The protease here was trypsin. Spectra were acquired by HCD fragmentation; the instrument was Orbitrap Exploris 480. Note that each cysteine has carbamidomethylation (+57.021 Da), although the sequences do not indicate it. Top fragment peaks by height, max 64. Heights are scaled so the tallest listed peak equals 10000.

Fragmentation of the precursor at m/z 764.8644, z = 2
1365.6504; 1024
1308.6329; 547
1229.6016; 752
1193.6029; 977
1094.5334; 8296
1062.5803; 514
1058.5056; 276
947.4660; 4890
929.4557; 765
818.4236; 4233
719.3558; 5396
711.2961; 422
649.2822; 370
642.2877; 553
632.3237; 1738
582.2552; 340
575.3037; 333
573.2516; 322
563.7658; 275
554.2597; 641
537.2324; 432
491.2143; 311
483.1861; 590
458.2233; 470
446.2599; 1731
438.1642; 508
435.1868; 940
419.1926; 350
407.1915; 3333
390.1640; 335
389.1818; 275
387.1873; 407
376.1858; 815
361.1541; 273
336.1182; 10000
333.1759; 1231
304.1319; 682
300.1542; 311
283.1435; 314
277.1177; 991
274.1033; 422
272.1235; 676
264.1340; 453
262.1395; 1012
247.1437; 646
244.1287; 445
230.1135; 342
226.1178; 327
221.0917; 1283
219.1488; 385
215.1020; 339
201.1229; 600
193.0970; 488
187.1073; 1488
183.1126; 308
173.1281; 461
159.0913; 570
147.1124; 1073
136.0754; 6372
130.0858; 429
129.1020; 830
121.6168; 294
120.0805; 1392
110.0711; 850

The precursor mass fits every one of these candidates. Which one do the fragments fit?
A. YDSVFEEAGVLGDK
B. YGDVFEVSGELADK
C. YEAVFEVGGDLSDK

Choice B (YGDVFEVSGELADK). Matched b and y ions per candidate: 3 for A, 18 for B and 3 for C.

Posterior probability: 99%
Peak labels: y1 +K = 147.1124 | y2 +D = 262.1395 | y3 +A = 333.1759 | y4 +L = 446.2599 | y5 +E = 575.3037 | y6 +G = 632.3237 | y7 +S = 719.3558 | y8 +V = 818.4236 | y9 +E = 947.4660 | y10 +F = 1094.5334 | y11 +V = 1193.6029 | y12 +D = 1308.6329 | y13 +G = 1365.6504 | b2 +YG = 221.0917 | b3 +D = 336.1182 | b4 +V = 435.1868 | b5 +F = 582.2552 | b6 +E = 711.2961 | y1-H2O = 129.1020 | y1-NH3 = 130.0858 | y2-H2O = 244.1287 | y9-H2O = 929.4557 | a2 = 193.0970 | a4 = 407.1915 | a5 = 554.2597 | int VS = 187.1073 | int DV = 215.1020 | int VF-CO = 219.1488 | int VF = 247.1437 | int GDV = 272.1235 | int SGE = 274.1033 | int FE = 277.1177 | int GEL = 300.1542 | int VFE = 376.1858 | int SGEL = 387.1873 | int GDVF = 419.1926 | int DVFE = 491.2143 | imm F = 120.0805 | imm Y = 136.0754